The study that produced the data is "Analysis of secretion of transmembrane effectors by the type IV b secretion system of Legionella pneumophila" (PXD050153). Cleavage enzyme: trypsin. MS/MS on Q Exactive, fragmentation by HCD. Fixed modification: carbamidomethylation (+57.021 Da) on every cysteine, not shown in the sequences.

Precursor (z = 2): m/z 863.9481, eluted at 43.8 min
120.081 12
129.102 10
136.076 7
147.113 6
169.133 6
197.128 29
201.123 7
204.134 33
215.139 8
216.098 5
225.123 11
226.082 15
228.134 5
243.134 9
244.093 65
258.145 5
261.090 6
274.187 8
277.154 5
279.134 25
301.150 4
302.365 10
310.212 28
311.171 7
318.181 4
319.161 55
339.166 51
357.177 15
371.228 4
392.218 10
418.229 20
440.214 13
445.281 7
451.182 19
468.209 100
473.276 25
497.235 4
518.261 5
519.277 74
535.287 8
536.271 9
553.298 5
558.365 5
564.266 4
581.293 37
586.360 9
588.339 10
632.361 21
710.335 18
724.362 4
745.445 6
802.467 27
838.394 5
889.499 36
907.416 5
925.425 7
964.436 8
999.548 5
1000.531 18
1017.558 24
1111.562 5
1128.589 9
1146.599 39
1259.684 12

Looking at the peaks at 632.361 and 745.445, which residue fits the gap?
Here the gap is 113.084, a match for leucine or isoleucine (L/I) with its residue mass of 113.084.

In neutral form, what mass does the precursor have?
Result 1725.882 Da; calc: (m/z − 1.00728) × 2.

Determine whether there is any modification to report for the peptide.
Yes, as follows: cyclisation to pyroglutamate on the N-terminus.

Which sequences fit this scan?
(-17.03)-QINELEQSGLITVDGK (firm, 99%)

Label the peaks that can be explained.
y1-H2O (129.102) | y1 (147.113) | a2 (197.128) | internal TV (201.123) | y2 (204.134) | internal IT (215.139) | internal QS (216.098) | b2 (225.123) | internal NE-H2O (226.082) | internal IN (228.134) | internal EL (243.134) | internal NE (244.093) | internal SGL (258.145) | y3-H2O (301.150) | a3 (311.171) | y3 (319.161) | b3 (339.166) | internal INE (357.177) | internal SGLI (371.228) | y4 (418.229) | a4 (440.214) | b4-NH3 (451.182) | b4 (468.209) | y5 (519.277) | a5 (553.298) | b5-NH3 (564.266) | b5 (581.293) | y6 (632.361) | b6 (710.335) | y7 (745.445) | y8 (802.467) | b7 (838.394) | y9 (889.499) | b8-H2O (907.416) | b8 (925.425) | b9-H2O (964.436) | y10-H2O (999.548) | y10-NH3 (1000.531) | y10 (1017.558) | y11-H2O (1128.589) | y11 (1146.599) | y12 (1259.684)